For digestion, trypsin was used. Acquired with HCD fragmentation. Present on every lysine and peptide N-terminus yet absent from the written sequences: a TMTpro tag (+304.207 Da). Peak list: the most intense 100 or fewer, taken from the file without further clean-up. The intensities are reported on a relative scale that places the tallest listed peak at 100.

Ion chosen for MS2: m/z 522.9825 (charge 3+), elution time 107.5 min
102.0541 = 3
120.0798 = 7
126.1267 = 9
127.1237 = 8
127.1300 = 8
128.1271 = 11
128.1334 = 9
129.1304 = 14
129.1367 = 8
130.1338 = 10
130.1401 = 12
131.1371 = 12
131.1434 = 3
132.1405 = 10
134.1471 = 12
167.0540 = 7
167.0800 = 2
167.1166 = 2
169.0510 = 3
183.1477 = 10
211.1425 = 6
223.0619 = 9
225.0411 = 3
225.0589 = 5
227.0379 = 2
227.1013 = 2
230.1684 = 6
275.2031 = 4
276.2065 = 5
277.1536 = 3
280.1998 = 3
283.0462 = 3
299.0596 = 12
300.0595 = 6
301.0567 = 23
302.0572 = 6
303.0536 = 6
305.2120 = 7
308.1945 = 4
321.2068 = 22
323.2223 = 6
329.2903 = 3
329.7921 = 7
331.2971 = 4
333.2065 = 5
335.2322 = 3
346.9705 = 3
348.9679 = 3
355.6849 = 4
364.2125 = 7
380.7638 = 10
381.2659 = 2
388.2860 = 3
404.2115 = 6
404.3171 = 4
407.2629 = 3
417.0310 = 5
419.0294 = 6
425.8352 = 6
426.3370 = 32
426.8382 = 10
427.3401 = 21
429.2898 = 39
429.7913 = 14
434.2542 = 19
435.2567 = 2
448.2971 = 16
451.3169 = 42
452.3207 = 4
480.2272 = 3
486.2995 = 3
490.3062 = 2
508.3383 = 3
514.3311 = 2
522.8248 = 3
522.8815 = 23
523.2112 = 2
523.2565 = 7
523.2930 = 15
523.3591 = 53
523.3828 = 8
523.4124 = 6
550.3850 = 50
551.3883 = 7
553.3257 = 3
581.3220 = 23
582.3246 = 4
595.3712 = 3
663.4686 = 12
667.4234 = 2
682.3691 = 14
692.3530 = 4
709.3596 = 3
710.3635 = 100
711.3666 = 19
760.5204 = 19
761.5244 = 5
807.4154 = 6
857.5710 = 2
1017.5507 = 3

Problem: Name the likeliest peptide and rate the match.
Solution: EFEPPIVK
Posterior probability: 0.99
Alternative assignments: -

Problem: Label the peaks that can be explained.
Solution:
y1	451.3169
y2	550.3850
y3	663.4686
y4	760.5204
y4²⁺	380.7638
y5	857.5710
y5²⁺	429.2898
b1	434.2542
b2	581.3220
b3	710.3635
b4	807.4154
b6	1017.5507
b3-H2O	692.3530
a2	553.3257
a3	682.3691
internal PI-CO	183.1477
internal PI	211.1425
internal EP	227.1013
internal PPI	308.1945
internal PPIV	407.2629
imm(E)	102.0541
imm(F)	120.0798
cleaved tag	305.2120
reporter	126.1267
reporter	127.1237
reporter	127.1300
reporter	128.1271
reporter	128.1334
reporter	129.1304
reporter	129.1367
reporter	130.1338
reporter	130.1401
reporter	131.1371
reporter	131.1434
reporter	132.1405
reporter	134.1471
y4²⁺ M+1	381.2659
y5²⁺ M+1	429.7913
b1 M+1	435.2567
y1 M+1	452.3207
y2 M+1	551.3883
b2 M+1	582.3246
b3 M+1	711.3666
y4 M+1	761.5244